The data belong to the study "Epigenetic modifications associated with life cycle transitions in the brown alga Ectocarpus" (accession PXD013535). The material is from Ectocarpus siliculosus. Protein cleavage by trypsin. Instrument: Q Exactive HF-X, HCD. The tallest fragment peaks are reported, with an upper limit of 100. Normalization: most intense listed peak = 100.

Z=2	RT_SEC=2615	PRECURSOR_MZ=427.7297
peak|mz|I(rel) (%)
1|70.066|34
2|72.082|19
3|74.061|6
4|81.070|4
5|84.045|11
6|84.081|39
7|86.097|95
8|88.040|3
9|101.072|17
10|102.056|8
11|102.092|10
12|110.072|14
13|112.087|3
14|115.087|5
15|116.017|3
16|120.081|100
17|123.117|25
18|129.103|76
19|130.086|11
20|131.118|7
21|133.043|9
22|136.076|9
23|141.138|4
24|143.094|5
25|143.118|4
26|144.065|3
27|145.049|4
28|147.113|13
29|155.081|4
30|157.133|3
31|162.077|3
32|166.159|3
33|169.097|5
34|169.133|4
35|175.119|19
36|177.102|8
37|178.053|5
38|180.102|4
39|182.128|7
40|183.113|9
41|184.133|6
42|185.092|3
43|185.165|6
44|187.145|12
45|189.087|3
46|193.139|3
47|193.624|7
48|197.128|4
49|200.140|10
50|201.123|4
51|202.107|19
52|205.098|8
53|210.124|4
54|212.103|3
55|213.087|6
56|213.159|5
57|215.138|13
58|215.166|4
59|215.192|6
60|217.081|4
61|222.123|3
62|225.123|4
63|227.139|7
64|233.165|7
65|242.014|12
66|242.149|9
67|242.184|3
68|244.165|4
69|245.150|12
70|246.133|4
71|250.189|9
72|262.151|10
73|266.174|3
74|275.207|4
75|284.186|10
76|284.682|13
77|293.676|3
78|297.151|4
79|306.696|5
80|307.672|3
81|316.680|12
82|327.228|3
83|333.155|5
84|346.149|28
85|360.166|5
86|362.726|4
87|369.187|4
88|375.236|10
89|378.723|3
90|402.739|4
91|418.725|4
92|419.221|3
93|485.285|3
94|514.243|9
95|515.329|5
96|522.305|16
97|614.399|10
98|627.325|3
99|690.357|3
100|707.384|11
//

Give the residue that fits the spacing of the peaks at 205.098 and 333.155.
The residue matching the gap of 128.057 is glutamine (Q), residue mass 128.059.

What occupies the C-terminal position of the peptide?
Arginine, symbol R.

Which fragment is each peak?
175.119 = y1 | 262.151 = y2 | 375.236 = y3 | 522.305 = y4 | 707.384 = y6 | 205.098 = b2 | 333.155 = b3 | 316.680 = y5-H2O++ | 690.357 = y6-NH3 | 177.102 = a2 | 418.725 = p-H2O++ | 419.221 = p-NH3++ | 84.045 = imm(Q-NH3) | 86.097 = imm(L/I) | 101.072 = imm(Q) | 112.087 = imm(R-NH3) | 120.081 = imm(F)

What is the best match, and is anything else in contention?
{"FGQFISR": "very high"}

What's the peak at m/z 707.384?
The ion y6 gives the peak at m/z 707.384; it corresponds to the last 6 residues (GQFISR), charge 1+.

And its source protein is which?
Trifunctional Chorismate Mutase/Prephenate Dehydratase/Prephenate Dehydrogenase (CM-PDT-PDH, D8LBQ3), residues 382 to 388.